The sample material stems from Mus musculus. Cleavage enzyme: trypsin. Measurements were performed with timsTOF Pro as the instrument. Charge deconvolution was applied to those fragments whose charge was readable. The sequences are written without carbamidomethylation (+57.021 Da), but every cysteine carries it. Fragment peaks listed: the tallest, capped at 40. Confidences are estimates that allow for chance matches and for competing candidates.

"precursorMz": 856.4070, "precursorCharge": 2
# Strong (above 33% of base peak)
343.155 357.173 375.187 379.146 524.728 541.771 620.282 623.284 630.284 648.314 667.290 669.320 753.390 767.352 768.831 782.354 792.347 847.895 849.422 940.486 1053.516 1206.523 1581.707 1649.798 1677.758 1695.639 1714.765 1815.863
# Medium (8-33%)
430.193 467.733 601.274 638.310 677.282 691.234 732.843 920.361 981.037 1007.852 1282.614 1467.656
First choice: VNESTQNWHQLENI, probability 70% / something unlisted, probability 30%
Observed mass: 1710.799 Da
Peak identities:
* 375.187 = y3
* 753.390 = y6
* 1053.516 = y8
* 1282.614 = y10
* 343.155 = b3
* 430.193 = b4
* 669.320 = b11²⁺
* 357.173 = y3-H2O
* 1206.523 = b10-H2O
* 782.354 = b13-NH3²⁺
* 847.895 = precursor-NH3²⁺